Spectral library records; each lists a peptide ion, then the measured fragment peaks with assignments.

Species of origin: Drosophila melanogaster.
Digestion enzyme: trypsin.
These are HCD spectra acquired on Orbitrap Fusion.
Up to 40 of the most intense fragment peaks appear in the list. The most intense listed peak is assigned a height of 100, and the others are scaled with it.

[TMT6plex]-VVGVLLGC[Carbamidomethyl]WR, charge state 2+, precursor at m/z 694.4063
133.043:10% immonium C(cam)
158.092:9% y1-NH3
159.091:35% immonium W
175.119:32% y1
188.159:9%
227.959:9%
230.170:100% whole tag
256.165:6% internal VGV
301.243:48% a1
319.121:7%
327.145:10%
329.238:50% b1
344.171:23% y2-NH3
361.197:9% y2
400.311:6% a2
428.306:21% b2
485.328:25% b3
504.203:8% y3-NH3
556.402:12% a4
561.224:10% y4-NH3
578.250:10% y4
584.397:43% b4
648.903:6%
674.306:6% y5-NH3
691.333:10% y5
697.480:53% b5
787.393:6% y6-NH3
804.417:16% y6
810.565:18% b6
867.585:20% b7
903.485:8% y7
960.508:53% y8
999.622:10% a8
1027.615:8% b8
1059.575:76% y9
1158.643:24%
1213.665:6%
1229.680:69%
1232.690:32%
1233.686:40%
Posterior probability: 0.99

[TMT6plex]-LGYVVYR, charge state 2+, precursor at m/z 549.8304
110.071:12%
116.071:11%
120.081:45%
136.076:59% immonium Y
141.102:16%
158.092:28% y1-NH3
175.119:73% y1
176.159:10%
183.149:23%
203.102:14%
206.092:13%
221.092:15%
227.957:27%
230.170:100% whole tag
252.134:44%
263.139:13%
278.149:10%
279.150:18%
321.155:25% y2-NH3
343.254:14% b1
344.212:30%
376.275:29%
400.275:18% b2
444.277:12%
471.269:11%
472.272:43%
473.328:57%
535.344:16% a3
563.339:75% b3
587.371:20%
634.413:11% a4
662.407:75% b4
733.384:10%
756.404:25% y6
761.478:24% b5
848.409:20%
869.487:20%
940.524:37%
943.534:19%
944.532:25%
Posterior probability: 0.99

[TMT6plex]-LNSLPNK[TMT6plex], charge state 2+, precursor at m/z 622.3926
110.071:20%
120.081:4%
169.447:4%
176.159:7%
188.160:6%
227.963:12%
230.169:100% whole tag
248.180:8%
297.155:4%
315.259:17% a1
343.253:25% b1
376.275:25% y1
429.246:5%
429.301:4% a2
430.242:5%
457.297:19% b2
490.318:6% y2
508.297:5%
516.334:16% a3
526.319:5% b3-H2O
544.329:48% b3
587.371:99% y3
611.410:4%
613.879:8% p-NH3++
629.419:25% a4
639.401:6% b4-H2O
657.412:37% b4
700.456:9% y4
706.430:8%
754.468:5% b5
787.486:8% y5
810.405:5%
838.396:7%
886.521:6%
901.531:15% y6
1068.631:7%
1085.656:14%
1086.652:18%
1088.664:6%
1089.657:13%
Posterior probability: 0.99

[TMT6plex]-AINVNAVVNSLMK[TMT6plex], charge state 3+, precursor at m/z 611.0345
110.071:68%
111.081:11%
120.081:11%
122.816:10%
136.076:38%
158.092:17%
214.118:25% internal NV
227.956:40%
227.967:27%
230.170:32% whole tag
240.133:13%
249.049:10%
283.139:11%
301.208:16% b1
348.716:14%
371.227:21%
376.275:68% y1
406.744:35%
414.291:17% b2
468.772:15%
507.316:97% y2
524.306:22%
528.334:100% b3
594.381:15%
599.407:15% a4
620.402:21% y3
627.402:82% b4
632.279:11%
700.407:21%
707.433:20% y4
741.446:87% b5
784.488:23% a6
799.480:14%
812.482:82% b6
821.475:34% y5
911.551:40% b7
920.542:15% y6
965.746:11%
1003.218:11%
1202.755:11%
Posterior probability: 0.99